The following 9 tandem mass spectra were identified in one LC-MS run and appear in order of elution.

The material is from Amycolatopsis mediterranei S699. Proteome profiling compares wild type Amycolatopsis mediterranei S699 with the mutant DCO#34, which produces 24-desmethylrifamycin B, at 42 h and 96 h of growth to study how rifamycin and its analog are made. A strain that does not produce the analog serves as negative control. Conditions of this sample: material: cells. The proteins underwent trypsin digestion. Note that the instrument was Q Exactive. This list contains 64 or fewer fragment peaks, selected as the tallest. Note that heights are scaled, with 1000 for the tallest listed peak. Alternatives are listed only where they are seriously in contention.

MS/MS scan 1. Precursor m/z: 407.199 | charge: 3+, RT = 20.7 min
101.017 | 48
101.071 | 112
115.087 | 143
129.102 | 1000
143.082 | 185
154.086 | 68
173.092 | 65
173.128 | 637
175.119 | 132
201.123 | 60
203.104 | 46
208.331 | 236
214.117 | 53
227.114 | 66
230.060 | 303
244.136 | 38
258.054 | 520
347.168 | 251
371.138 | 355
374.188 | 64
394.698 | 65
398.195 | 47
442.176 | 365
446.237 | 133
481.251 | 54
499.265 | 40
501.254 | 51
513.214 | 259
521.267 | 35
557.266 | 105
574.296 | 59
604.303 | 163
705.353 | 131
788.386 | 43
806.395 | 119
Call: SRPGTM(ox)QVGDR (0.90)
Explained intensity: 16% | From protein: Trehalose-6-phosphate synthase (RAM_44490, A0A9R0P710) | Precursor neutral mass: 1218.575 Da
Assignments: y3 347.168; y4 446.237; y1 175.119; imm. Q 101.071; y5-NH3 557.266; b2-NH3 227.114; y5 574.296; b5-H2O 481.251; b5 499.265

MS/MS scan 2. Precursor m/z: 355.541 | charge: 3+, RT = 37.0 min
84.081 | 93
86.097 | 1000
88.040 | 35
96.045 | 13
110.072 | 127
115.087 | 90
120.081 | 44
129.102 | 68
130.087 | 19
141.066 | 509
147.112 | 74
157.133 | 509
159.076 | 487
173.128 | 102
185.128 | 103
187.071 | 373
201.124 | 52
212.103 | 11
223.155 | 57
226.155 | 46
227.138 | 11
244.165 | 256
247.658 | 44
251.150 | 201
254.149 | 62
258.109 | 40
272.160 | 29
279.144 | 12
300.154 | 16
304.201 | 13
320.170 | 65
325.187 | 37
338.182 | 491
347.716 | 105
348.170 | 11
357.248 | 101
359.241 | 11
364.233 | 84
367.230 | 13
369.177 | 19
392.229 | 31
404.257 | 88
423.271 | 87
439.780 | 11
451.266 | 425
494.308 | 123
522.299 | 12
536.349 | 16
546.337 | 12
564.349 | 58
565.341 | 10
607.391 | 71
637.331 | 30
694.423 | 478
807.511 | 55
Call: ADAISIHLPK (0.99)
Explained intensity: 85% | From protein: D-3-phosphoglycerate dehydrogenase (RAM_08605, A0A9R0U723) | Precursor neutral mass: 1063.601 Da
Assignments: imm. L/I 86.097; int(AI-CO) 157.133; int(SIH) 338.182; a2 159.076; y6 694.423; int(ISIH) 451.266; b2 187.071; y2 244.165; int(IH) 251.150; imm. H 110.072; y4 494.308; y6^2+ 347.716; int(AI) 185.128; int(IS-CO) 173.128; y3 357.248; imm. K-NH3 84.081; y7^2+ 404.257; int(IHL) 364.233; y1 147.112; y5 607.391; y1-H2O 129.102; int(SIH-H2O) 320.170; int(AIS-H2O) 254.149; int(IH-CO) 223.155; y7 807.511; int(IS) 201.124; y2-H2O 226.155; y4^2+ 247.658; b3 258.109; imm. D 88.040; int(AIS) 272.160; y1-NH3 130.087; int(DAI) 300.154; y5^2+ 304.201; y8^2+ 439.780; y2-NH3 227.138

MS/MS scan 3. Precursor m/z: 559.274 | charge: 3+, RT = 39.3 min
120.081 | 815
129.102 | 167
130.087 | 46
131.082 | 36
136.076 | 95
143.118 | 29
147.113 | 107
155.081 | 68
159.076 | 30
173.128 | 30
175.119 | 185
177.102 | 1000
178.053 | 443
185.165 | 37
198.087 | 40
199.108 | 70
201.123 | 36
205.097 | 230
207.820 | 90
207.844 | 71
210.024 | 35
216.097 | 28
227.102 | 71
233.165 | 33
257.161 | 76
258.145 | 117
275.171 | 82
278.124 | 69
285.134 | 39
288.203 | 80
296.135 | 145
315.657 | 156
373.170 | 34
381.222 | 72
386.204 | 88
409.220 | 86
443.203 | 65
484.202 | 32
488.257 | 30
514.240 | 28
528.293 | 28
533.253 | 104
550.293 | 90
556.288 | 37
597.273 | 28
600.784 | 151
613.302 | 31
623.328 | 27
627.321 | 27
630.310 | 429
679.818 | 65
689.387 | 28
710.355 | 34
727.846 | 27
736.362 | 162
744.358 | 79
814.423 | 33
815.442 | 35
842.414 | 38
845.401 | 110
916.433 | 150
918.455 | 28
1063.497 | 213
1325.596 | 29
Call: GFLSAHFATNPEEQK (0.99)
Explained intensity: 74% | From protein: Chaperonin GroEL (groEL, A0A9R0U687) | Precursor neutral mass: 1674.800 Da
Assignments: a2 177.102; imm. F 120.081; y5 630.310; b2 205.097; y9 1063.497; y1-H2O 129.102; y13^2+ 736.362; y5^2+ 315.657; y10^2+ 600.784; y8 916.433; int(SAH) 296.135; y2-NH3 258.145; y7 845.401; y1 147.113; y4 533.253; y3-H2O 386.204; int(LSAH) 409.220; y2 275.171; y6 744.358; y2-H2O 257.161; int(PE) 227.102; int(PE-CO) 199.108; int(SAH-H2O) 278.124; y12^2+ 679.818; int(SAHF) 443.203; y1-NH3 130.087; int(TN-H2O) 198.087; int(HF) 285.134; int(SA-CO) 131.082; int(LS) 201.123; int(PEEQ) 484.202; b6 613.302; int(SA) 159.076; int(LS-CO) 173.128; int(TN) 216.097; y13-NH3^2+ 727.846

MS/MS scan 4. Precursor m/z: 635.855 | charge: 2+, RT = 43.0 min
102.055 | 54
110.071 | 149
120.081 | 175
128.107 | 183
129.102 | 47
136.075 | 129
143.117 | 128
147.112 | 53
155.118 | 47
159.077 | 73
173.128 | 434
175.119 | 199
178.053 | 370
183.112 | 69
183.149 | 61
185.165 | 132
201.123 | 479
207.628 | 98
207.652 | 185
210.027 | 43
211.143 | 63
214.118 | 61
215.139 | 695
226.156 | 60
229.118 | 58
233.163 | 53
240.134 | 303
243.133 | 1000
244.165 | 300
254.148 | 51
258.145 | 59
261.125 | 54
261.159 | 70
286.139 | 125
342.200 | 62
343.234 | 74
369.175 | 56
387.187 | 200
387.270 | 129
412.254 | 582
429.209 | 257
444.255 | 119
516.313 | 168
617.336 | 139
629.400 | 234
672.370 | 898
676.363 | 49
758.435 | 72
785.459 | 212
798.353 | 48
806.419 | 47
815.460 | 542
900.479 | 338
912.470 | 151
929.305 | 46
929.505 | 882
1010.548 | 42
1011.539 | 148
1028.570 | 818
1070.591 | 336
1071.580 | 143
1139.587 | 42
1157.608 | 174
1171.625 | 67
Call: VTGLDIPYPAPK (0.99)
Explained intensity: 38% | From protein: Pyruvate dehydrogenase E1 component subunit beta (RAM_38895, A0A9R0P4M4) | Precursor neutral mass: 1269.695 Da
Assignments: y6 672.370; y4 412.254; b2 201.123; a2 173.128; y8 900.479; y10 1070.591; b3-H2O 240.134; y2 244.165; int(PYPA) 429.209; y7 785.459; int(TGLD) 387.187; imm. Y 136.075; int(GLD) 286.139; b2-H2O 183.112; y11 1171.625; y2-H2O 226.156; b3 258.145; y1 147.112; y1-H2O 129.102
Further peaks fit a co-eluting peptide: IEVNGELEVLR (2+, m/z 635.86): y1 175.119; b2 243.133; b3 342.200; y3 387.270; y4 516.313; y5 629.400; y6 758.435; y7 815.460; y8 929.505; y9 1028.570; y10 1157.608

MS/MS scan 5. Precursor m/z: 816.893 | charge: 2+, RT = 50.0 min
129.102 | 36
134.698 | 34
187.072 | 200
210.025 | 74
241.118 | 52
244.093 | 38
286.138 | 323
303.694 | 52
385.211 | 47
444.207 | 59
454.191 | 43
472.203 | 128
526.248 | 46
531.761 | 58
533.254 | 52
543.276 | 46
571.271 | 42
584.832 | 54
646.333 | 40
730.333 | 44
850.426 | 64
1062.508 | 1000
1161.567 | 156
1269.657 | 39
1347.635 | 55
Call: GEVGEVPDGFLAEGEK (0.90)
Explained intensity: 83% | From protein: LmbE family protein (RAM_35985, A0A9R0P3Q7) | Precursor neutral mass: 1631.771 Da
Assignments: y10 1062.508; b3 286.138; b2 187.072; y11 1161.567; b5 472.203; y8 850.426; y4-H2O 444.207; y10^2+ 531.761; y13 1347.635; y5 533.254; a6 543.276; b5-H2O 454.191; b6 571.271; y6 646.333; y1-H2O 129.102

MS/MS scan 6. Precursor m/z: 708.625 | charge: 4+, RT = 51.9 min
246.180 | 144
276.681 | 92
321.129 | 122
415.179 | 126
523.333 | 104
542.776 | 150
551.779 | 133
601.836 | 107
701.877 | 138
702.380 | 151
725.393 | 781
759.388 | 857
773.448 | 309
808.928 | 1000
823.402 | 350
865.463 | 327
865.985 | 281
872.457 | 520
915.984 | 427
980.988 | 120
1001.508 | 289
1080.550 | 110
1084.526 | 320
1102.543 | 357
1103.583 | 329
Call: RPAVVSDFETLVDAEVSDKGGVSGAVVK (0.90)
Explained intensity: 82% | From protein: Uncharacterized protein (RAM_00165, A0A9R0NQ29) | Precursor neutral mass: 2830.471 Da
Assignments: y17^2+ 808.928; y16^2+ 759.388; b7 725.393; b8 872.457; y19^2+ 915.984; b10 1102.543; y18^2+ 865.463; b10-H2O 1084.526; y9 773.448; b9 1001.508; y15^2+ isotope 702.380; b10-H2O^2+ 542.776; y2 246.180; y15^2+ 701.877; b10^2+ 551.779; int(VDAE) 415.179; y13^2+ 601.836; b5 523.333

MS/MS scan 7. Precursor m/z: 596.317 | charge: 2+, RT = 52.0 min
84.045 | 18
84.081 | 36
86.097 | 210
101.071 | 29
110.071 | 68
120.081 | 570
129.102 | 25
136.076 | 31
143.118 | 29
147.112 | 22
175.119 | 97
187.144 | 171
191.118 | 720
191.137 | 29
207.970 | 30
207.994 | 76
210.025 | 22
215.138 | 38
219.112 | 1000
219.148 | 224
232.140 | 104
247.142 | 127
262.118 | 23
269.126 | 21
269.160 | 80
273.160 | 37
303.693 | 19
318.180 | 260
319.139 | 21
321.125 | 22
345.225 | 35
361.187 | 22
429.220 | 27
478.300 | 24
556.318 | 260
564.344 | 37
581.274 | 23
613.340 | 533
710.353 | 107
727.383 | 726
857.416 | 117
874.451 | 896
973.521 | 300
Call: AFVFNGPNLGR (0.99)
Explained intensity: 88% | From protein: 3-dehydroquinate dehydratase (aroQ, A0A9R0NV90) | Precursor neutral mass: 1190.619 Da
Assignments: b2 219.112; y8 874.451; y7 727.383; a2 191.118; imm. F 120.081; y6 613.340; y9 973.521; b3 318.180; y5 556.318; int(FV-CO) 219.148; imm. L/I 86.097; int(FV) 247.142; y8-NH3 857.416; y7-NH3 710.353; y2 232.140; y1 175.119; y3 345.225; y8-NH3^2+ 429.220; int(FN) 262.118; int(VFN) 361.187; int(FNG) 319.139; int(NGP) 269.126

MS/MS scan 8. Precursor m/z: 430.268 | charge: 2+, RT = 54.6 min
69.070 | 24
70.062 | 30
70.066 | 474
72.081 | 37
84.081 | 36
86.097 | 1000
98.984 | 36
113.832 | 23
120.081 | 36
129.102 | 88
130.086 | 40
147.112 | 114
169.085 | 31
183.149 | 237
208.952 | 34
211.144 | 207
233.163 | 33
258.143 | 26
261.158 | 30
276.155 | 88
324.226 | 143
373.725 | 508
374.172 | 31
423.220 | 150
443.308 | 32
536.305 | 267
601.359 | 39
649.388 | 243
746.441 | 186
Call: IPLLFEK (0.99)
Explained intensity: 92% | From protein: Thioesterase family protein (RAM_35030, A0A9R0UC26) | Precursor neutral mass: 858.521 Da
Assignments: imm. L/I 86.097; y6^2+ 373.725; imm. P 70.066; y4 536.305; y5 649.388; a2 183.149; b2 211.144; y6 746.441; y3 423.220; b3 324.226; y1 147.112; y2 276.155; y1-H2O 129.102; y1-NH3 130.086; imm. F 120.081; imm. K-NH3 84.081; int(LF-CO) 233.163; int(LF) 261.158; y2-H2O 258.143

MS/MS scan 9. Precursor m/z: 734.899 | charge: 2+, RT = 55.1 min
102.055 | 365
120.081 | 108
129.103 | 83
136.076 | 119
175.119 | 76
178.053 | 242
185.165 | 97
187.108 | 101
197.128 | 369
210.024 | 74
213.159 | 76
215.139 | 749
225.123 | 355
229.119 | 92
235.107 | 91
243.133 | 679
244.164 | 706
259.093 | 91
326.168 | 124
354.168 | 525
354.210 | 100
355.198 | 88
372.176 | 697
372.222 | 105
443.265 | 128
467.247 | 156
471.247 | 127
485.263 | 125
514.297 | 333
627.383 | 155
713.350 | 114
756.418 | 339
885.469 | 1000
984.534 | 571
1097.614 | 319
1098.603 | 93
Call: ELELVEEIAAQPK (0.99)
Explained intensity: 84% | From protein: ACT domain-containing protein (RAM_08490, A0A9R0NT42) | Precursor neutral mass: 1467.783 Da
Assignments: y8 885.469; a2 215.139; y2 244.164; b3 372.176; b2 243.133; y9 984.534; b3-H2O 354.168; a1 102.055; b2-H2O 225.123; y7 756.418; y5 514.297; y10 1097.614; b4-H2O 467.247; y6 627.383; y4 443.265; int(ELVE) 471.247; b4 485.263; y3 372.222; y3-H2O 354.210; int(LV-CO) 185.165; int(VE) 229.119; int(EE) 259.093; y3-NH3 355.198; y1-H2O 129.103; int(LV) 213.159